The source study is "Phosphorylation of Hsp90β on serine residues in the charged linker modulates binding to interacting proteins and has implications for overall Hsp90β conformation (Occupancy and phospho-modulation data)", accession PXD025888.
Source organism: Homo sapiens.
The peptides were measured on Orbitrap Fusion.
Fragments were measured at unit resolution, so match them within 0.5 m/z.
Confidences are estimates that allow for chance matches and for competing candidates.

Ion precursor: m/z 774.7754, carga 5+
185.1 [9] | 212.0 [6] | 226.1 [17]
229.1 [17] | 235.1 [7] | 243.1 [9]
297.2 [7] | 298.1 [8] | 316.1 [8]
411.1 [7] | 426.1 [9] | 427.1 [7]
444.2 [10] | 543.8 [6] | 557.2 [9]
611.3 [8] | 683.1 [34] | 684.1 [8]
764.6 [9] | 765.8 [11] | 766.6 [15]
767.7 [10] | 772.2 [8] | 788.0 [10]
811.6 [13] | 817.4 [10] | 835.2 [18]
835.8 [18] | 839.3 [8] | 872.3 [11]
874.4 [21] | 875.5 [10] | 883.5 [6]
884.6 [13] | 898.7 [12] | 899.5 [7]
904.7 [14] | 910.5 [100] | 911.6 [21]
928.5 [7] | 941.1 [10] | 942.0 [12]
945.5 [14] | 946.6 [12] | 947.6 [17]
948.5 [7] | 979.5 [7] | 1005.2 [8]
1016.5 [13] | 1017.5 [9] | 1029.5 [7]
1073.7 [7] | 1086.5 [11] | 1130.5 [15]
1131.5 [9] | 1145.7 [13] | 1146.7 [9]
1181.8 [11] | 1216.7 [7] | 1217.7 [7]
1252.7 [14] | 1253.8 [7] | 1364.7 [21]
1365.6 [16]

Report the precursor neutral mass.
3868.841 Da, where the mass equals 5 times (m/z − 1.00728).

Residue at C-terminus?
Arginine (R).

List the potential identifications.
NNSQIASGQNQPQAAAGSHQLSMGQPHNAAGPSPHTLR(+10)
Confidence: 0.99

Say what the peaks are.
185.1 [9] y1 | 212.0 [6] b2-NH3 | 226.1 [17] ?
229.1 [17] b2 | 235.1 [7] ? | 243.1 [9] ?
297.2 [7] ? | 298.1 [8] y2 or b3-H2O | 316.1 [8] b3
411.1 [7] ? | 426.1 [9] b4-H2O | 427.1 [7] ?
444.2 [10] b4 | 543.8 [6] ? | 557.2 [9] b5
611.3 [8] b6-NH3 | 683.1 [34] y13++ | 684.1 [8] ?
764.6 [9] ? | 765.8 [11] ? | 766.6 [15] ?
767.7 [10] ? | 772.2 [8] b8 | 788.0 [10] y23+++
811.6 [13] y24+++ | 817.4 [10] y7 | 835.2 [18] y25+++
835.8 [18] ? | 839.3 [8] ? | 872.3 [11] ?
874.4 [21] y8 | 875.5 [10] y8 iso1 | 883.5 [6] b9-NH3
884.6 [13] y17++ | 898.7 [12] ? | 899.5 [7] ?
904.7 [14] ? | 910.5 [100] y27+++ | 911.6 [21] ?
928.5 [7] y9-NH3 | 941.1 [10] y18++ | 942.0 [12] ?
945.5 [14] y9 | 946.6 [12] ? | 947.6 [17] ?
948.5 [7] ? | 979.5 [7] ? | 1005.2 [8] y19++
1016.5 [13] y10 | 1017.5 [9] y10 iso1 | 1029.5 [7] ?
1073.7 [7] y20++ | 1086.5 [11] b22-H2O++ | 1130.5 [15] y11
1131.5 [9] y11 iso1 | 1145.7 [13] y22++ | 1146.7 [9] ?
1181.8 [11] ? | 1216.7 [7] y24++ | 1217.7 [7] ?
1252.7 [14] ? | 1253.8 [7] ? | 1364.7 [21] y13
1365.6 [16] y13 iso1

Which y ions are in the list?
y1, y7, y8, y9, y10, y11, y13, y17, y18, y19, y20, y22, y23, y24, y25 and y27.

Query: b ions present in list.
b2, b3, b4, b5 and b8.